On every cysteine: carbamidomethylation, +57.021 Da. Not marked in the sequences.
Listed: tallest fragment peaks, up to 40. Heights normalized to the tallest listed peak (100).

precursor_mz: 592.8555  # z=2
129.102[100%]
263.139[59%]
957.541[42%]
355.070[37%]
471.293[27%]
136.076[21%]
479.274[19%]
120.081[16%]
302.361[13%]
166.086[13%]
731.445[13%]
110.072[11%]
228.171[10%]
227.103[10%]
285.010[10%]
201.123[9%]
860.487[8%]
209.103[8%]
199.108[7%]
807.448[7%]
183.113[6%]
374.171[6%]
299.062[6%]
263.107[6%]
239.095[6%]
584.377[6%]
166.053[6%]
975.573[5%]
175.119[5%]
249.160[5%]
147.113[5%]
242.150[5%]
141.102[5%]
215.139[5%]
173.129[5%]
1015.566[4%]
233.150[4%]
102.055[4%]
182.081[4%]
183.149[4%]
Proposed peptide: VKPEFLPNLK
Match probability: 0.99
Not ruled out: n/a
Mods: none
Precursor error: -0.0 ppm
Explained intensity: 47%
Bonds covered: 6 of 9
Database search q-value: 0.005
Precursor neutral mass: 1183.696 Da
Stretches of unproven order: V1-K2, P7-L9
Assigned peaks: 147.11 -> y1, 471.29 -> y4, 584.38 -> y5, 731.45 -> y6, 860.49 -> y7, 957.54 -> y8, 479.27 -> y8 2+, 228.17 -> b2, 129.10 -> y1-H2O, 374.17 -> internal PEF, 102.06 -> imm E, 120.08 -> imm F

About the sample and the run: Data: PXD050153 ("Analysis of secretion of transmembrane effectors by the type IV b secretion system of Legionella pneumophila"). Sample from Legionella pneumophila. Digestion was done with trypsin. Acquisition details: instrument Q Exactive, fragmentation HCD.